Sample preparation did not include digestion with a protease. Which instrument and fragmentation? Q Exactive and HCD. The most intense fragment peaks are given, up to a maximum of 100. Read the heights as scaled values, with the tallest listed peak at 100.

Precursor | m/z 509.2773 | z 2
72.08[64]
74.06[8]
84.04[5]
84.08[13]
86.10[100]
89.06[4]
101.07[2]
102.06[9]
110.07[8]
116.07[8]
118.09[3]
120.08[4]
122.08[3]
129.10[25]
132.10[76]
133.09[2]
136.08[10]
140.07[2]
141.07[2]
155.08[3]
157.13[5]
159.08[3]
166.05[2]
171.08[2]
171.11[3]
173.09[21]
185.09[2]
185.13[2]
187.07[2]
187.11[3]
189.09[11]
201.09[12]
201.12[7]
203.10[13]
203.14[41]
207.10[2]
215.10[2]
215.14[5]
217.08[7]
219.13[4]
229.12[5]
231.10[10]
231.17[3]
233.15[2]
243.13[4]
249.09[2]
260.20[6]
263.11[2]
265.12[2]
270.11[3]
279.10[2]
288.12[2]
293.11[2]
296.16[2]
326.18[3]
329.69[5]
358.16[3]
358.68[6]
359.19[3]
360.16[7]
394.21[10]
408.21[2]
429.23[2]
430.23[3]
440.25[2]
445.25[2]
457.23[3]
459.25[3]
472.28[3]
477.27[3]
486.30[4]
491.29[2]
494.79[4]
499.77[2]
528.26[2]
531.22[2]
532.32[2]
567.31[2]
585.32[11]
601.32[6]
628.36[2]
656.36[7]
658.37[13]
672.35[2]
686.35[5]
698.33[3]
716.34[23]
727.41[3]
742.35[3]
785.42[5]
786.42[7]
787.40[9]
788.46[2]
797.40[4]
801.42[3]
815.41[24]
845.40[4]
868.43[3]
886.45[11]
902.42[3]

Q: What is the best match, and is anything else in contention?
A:
1. TEKLEDVAL | 99%

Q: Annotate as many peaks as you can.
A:
imm. V: 72.08
a1+: 74.06
imm. E-H2O: 84.04
imm. K-NH3: 84.08
imm. L/I: 86.10
imm. E: 102.06
y1+: 132.10
internal VA: 171.11
y2-H2O+: 185.13
internal DV-CO: 187.11
a2+: 203.10
y2+: 203.14
internal DV: 215.10
b2+: 231.10
internal LED: 358.16
b6++: 358.68
b3+: 359.19
b7++: 408.21
internal LEDV: 457.23
b4+: 472.28
y5-H2O+: 528.26
b5+: 601.32
b6-H2O+: 698.33
b6+: 716.34
b7-H2O+: 797.40
b7+: 815.41
b8-H2O+: 868.43
b8+: 886.45